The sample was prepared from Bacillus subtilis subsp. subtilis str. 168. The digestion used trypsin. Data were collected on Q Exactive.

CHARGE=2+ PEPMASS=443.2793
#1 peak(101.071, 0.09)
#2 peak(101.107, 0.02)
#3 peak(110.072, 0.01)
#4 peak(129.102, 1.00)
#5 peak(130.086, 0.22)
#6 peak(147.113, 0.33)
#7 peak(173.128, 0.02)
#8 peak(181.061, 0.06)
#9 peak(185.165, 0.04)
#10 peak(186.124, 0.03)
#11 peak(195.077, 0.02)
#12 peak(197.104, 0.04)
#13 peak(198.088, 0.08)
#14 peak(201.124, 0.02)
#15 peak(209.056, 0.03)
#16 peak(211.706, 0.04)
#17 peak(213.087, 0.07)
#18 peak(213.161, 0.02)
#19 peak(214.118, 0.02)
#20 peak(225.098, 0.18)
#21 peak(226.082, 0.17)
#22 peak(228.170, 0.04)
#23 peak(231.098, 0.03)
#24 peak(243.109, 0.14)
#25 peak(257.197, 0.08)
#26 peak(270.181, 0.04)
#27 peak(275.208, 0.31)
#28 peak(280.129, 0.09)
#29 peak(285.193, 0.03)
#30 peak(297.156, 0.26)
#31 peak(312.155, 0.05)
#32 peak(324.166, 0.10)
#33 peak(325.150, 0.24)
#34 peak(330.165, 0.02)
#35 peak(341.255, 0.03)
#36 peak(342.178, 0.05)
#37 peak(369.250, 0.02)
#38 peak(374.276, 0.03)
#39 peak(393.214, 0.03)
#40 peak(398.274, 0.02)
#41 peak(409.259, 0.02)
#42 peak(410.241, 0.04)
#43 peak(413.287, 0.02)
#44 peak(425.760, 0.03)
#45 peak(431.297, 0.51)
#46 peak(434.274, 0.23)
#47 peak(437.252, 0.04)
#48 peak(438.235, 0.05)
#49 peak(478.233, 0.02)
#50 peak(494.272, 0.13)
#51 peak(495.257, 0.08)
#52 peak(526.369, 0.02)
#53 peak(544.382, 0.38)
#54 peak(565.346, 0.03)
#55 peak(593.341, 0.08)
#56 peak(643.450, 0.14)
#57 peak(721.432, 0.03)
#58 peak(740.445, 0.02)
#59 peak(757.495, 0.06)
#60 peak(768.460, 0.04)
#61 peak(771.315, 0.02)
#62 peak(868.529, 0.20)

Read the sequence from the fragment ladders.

Precursor: m/z 443.2793; charge: 2+; neutral mass: 884.544 Da.

Stepping through the y ions from the C-terminus, beginning from water plus a proton (19.018):
y1 147.113: +128.095 = K
y2 275.208: +128.095 = K
y3 374.276: +99.068 = V
y4 431.297: +57.021 = G
y5 544.382: +113.085 = L/I
y6 643.450: +99.068 = V
y7 757.495: +114.045 = N
MH+ minus the last y ion: 128.06 = Q

b series, read from the N-terminus, starting from a proton (1.007):
b2 243.109: +242.102 = tentatively N + Q, order unknown
b3 342.178: +99.069 = V

This spectrum was matched to QNVLGVKK, which has a computed mass of 884.544 Da. The masses do not tell L from I, so that choice is not read from the ladders.

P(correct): 99%
Fragment ions: a1 at 101.071, Imm-K at 101.107, y1-H2O at 129.102, y1-NH3 at 130.086, y1 at 147.113, int. VL-CO at 185.165, int. NV-CO at 186.124, int. VL at 213.161, int. NV at 214.118, b2-H2O at 225.098, b2-NH3 at 226.082, int. VK at 228.170, b2 at 243.109, y2-H2O at 257.197, int. VLG at 270.181, y2 at 275.208, int. GVK at 285.193, b3-H2O at 324.166, b3-NH3 at 325.150, b3 at 342.178, int. VLGV at 369.250, y3 at 374.276, int. LGVK at 398.274, y4-H2O at 413.287, y4 at 431.297, parent-H2O²⁺ at 434.274, b4-H2O at 437.252, b4-NH3 at 438.235, b5-H2O at 494.272, b5-NH3 at 495.257, y5 at 544.382, b6-H2O at 593.341, y6 at 643.450, b7-H2O at 721.432, y7 at 757.495